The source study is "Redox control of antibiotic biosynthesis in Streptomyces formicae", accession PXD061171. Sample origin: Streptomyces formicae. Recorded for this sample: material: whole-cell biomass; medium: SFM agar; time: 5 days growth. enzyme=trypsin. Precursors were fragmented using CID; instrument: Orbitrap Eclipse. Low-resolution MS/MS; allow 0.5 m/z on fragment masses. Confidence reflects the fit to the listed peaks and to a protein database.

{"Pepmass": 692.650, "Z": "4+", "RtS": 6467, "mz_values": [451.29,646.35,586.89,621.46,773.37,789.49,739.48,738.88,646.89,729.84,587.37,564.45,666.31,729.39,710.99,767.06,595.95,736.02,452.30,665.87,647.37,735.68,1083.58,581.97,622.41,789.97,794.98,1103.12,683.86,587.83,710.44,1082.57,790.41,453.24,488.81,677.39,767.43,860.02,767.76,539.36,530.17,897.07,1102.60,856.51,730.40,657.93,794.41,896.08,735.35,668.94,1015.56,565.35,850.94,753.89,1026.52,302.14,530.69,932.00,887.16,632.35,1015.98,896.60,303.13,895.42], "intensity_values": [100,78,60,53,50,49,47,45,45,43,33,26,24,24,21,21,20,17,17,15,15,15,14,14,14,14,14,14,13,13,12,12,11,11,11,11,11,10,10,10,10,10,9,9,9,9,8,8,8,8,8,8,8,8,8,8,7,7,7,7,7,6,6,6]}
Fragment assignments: y1 +K(tmtpro) at 451.29; y2 +L at 564.45; y3 +G at 621.46; y8^2 at 581.97; y11^2 +GTV at 710.44; y12^2 +G at 738.88; y13^2 +T at 789.49; y15^2 +TL at 896.60; y16^2 +A at 932.00; b4 at 677.39; b13^2 at 753.89; b15^2 +VI at 860.02; b16^2 +A at 895.42; b20^2 at 1102.60; b15-H2O^2 at 850.94; y1 M+1 at 452.30; y2 M+1 at 565.35; y3 M+1 at 622.41
Possible peptides:
- (tmtpro)-AMLGDIATLTGGTVIAEEVGLK(tmtpro), fairly high, 90%
Modified residues: a TMTpro tag on the N-terminus and a TMTpro tag on K22
Elemental formula: C110[13C]14H213N25[15N]4O38S
Calculated monoisotopic mass: 2766.5698 Da
Protein: Chaperonin GroEL (groEL, A0A291QDT9)
Observed mass: 2766.571 Da